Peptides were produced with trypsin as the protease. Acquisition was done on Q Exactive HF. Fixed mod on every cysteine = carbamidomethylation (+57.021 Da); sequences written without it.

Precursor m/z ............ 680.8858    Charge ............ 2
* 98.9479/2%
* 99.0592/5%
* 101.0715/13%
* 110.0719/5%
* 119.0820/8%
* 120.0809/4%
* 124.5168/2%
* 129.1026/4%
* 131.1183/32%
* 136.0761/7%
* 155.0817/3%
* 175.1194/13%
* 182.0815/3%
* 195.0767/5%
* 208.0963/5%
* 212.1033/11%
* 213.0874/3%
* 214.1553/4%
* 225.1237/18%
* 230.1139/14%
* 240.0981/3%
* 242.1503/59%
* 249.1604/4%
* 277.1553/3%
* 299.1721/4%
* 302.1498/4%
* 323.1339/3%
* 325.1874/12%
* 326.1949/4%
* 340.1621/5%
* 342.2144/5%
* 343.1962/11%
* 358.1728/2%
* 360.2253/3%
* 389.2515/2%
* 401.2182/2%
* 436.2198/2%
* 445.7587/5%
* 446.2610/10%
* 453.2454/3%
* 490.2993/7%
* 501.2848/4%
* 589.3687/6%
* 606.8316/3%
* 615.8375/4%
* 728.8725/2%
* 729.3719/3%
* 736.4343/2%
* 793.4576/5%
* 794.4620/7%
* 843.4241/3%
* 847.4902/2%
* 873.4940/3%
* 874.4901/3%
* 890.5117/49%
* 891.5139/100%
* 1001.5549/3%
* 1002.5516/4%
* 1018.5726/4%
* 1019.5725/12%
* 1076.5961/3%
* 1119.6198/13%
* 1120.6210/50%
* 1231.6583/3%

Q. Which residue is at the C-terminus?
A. It is arginine (R).

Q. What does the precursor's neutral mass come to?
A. By the relation M = (m/z − 1.00728) × 2, M is 1359.757 Da.

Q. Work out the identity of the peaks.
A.
b2 242.15
y8 890.51
b2-NH3 225.12
y10 1119.62
y1 175.12
Imm-Q 101.07
b3-H2O 325.19
b3 343.20
y4 490.30
y5 589.37
y8^2 445.76
internal-QTQ-H2O 340.16
y7 793.46
y9 1018.57
a2 214.16
internal-PGF 302.15
Imm-F 120.08
b4-H2O 453.25
internal-QTQ 358.17
internal-PGFV 401.22
y6 736.43
y3 389.25

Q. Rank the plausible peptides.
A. IQTQPGFVTTLR
Reliability: secure
Could also be: nothing close

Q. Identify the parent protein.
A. Phosphate carrier protein, mitochondrial (PiC, A0A1Y1BB46, Locusta migratoria), residues 181 to 192.